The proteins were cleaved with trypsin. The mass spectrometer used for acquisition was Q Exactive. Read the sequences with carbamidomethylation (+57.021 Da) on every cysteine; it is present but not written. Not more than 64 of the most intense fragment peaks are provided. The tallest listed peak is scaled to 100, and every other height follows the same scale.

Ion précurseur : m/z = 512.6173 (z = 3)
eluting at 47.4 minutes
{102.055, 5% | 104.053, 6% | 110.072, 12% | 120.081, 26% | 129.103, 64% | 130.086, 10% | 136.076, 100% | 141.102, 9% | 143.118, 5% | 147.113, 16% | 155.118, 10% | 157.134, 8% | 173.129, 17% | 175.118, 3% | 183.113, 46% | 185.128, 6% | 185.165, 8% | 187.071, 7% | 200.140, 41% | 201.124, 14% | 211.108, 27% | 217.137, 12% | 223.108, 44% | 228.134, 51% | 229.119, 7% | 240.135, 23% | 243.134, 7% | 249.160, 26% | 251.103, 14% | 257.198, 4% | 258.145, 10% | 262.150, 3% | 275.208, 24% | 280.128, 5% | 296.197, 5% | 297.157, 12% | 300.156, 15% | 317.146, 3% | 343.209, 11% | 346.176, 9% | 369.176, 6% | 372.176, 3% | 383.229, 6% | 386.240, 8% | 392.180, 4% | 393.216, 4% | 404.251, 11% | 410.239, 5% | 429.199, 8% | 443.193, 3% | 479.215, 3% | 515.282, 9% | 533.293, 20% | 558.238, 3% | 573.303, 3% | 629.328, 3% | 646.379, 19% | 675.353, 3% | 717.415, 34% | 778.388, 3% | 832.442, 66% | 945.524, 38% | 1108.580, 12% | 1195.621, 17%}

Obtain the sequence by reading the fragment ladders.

The 3+ precursor ion, m/z 512.6173, has neutral mass 1534.830 Da.

y series (read from the C-terminus; start 19.018, water plus a proton):
y1 147.113: +128.095 = K
y2 275.208: +128.095 = K
y3 404.251: +129.043 = E
y4 533.293: +129.042 = E
y5 646.379: +113.086 = L/I
y6 717.415: +71.036 = A
y7 832.442: +115.027 = D
y8 945.524: +113.082 = L/I
y9 1108.580: +163.056 = Y
y10 1195.621: +87.041 = S
Remaining mass between the last y ion and MH+: 340.22 = an unread stretch

These steps get as far as <340.22>SYLDALEEKK, leaving the gaps open. Any L could be I.

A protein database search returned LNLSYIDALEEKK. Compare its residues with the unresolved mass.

LNL accounts for the 340.22 gap (calc. 340.211).
Its calculated mass is 1534.824 Da, and the precursor gives 1534.830.

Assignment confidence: 99%
What each peak is: Y immonium 136.076, y(7) 832.442, y(1)-H2O 129.103, b(2) 228.134, int. LS-H2O 183.113, int. SY-CO 223.108, a(2) 200.140, y(8) 945.524, y(6) 717.415, b(2)-NH3 211.108, y(2) 275.208, y(4) 533.293, y(5) 646.379, y(10) 1195.621, int. LS-CO 173.129, y(1) 147.113, int. IDA 300.156, int. LS 201.124, int. SY 251.103, y(9) 1108.580, y(3) 404.251, y(4)-H2O++ 258.145, y(1)-NH3 130.086, y(4)-H2O 515.282, int. AL-CO 157.134, int. DALE 429.199, y(3)-H2O 386.240, int. LE 243.134, int. DA 187.071, int. ID 229.119, int. AL 185.128, b(4)-H2O 410.239, E immonium 102.055, y(2)-H2O 257.198, int. YID 392.180, b(5)-H2O 573.303, int. LEE 372.176, int. SYID 479.215